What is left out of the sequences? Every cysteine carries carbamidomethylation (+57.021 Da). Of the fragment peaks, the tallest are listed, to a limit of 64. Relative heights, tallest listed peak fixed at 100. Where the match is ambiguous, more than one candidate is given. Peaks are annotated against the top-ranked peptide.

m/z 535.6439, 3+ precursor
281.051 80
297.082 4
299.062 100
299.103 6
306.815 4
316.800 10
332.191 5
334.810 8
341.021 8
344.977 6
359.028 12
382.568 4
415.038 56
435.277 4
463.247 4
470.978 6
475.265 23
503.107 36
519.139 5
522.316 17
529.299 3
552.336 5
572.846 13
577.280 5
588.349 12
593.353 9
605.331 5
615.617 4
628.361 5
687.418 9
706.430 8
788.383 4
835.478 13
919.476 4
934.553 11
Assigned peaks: 522.316: y4, 593.353: y5 +A, 706.430: y6 +L, 835.478: y7 +E, 934.553: y8 +V, 572.846: y10^2+ +PL, 332.191: b3 +FAL, 628.361: y11-H2O^2+
Candidate peptides:
1. FALEPLVELAPHLR	confident, 99%
Calculated mass: 1603.9086 Da; Precursor error: +0.8 ppm; Intensity explained: 16%; Bonds covered: 7 of 13; Source protein: 2-amino-4-hydroxy-6-hydroxymethyldihydropteridine pyrophosphokinase (folK, Q1CZW1); Protein positions: 123-136; Taxon: Myxococcus xanthus; Observed mass: 1603.910 Da

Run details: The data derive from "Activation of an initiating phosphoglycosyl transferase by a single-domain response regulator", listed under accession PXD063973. This one is from Myxococcus xanthus DK 1622. Protease used: trypsin. Fragmentation: HCD; instrument: Orbitrap Exploris 480.